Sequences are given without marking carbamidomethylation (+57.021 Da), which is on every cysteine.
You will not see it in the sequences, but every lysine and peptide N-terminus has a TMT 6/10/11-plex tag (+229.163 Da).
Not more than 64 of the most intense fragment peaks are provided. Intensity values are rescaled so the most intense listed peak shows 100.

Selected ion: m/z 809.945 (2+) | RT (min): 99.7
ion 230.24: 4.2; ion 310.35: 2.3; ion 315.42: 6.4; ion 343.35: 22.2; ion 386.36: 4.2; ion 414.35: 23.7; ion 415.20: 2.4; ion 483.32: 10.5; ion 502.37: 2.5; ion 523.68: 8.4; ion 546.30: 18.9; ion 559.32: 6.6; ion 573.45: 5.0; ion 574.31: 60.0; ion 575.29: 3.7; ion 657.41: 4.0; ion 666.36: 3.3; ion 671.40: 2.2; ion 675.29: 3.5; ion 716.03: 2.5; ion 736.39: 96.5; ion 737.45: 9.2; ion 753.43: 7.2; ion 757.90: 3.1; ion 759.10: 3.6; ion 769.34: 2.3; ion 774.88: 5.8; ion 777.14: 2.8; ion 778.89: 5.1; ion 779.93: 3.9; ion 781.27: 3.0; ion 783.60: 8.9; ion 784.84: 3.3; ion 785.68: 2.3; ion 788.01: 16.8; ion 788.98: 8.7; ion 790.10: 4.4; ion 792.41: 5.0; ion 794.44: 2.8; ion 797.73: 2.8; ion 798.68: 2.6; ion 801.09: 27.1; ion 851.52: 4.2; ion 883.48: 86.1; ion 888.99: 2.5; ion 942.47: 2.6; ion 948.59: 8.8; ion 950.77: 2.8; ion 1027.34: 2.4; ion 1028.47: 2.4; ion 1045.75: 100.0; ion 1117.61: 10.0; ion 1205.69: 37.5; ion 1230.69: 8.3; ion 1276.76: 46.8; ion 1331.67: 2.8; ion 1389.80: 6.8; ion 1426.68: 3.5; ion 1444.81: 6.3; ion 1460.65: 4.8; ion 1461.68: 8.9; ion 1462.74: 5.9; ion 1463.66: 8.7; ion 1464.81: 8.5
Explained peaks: 1045.75 [y9], 736.39 [y6], 883.48 [b6], 574.31 [b3], 1276.76 [y11], 1205.69 [y10], 801.09 [p-18^2], 414.35 [b2], 343.35 [b1], 546.30 [a3], 1117.61 [b8], 737.45 [y6 M+1], 948.59 [y8], 523.68 [y9^2], 1230.69 [b9], 315.42 [a1], 1444.81 [b11], 573.45 [y5], 851.52 [y7], 386.36 [a2], 575.29 [b3 M+1], 1331.67 [b10], 502.37 [y4], 415.20 [b2 M+1], 671.40 [b4]
Sequences that fit:
#1 LACPPDYALTLR - high
Chemical formula: C70[13C]4H120N17[15N]O20S
Backbone bonds with an ion: 11 of 11
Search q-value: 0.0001
Protein match: Neuroligin 4-like (Nlgn4l, B0F2B4)
Residues: 867-878
Precursor neutral mass: 1617.875 Da
Stretches of unproven order: none

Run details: Sampled organism(s): Mus musculus. The proteins had been digested by trypsin. How were the ions fragmented? By CID. Fragment tolerance: 0.5 m/z.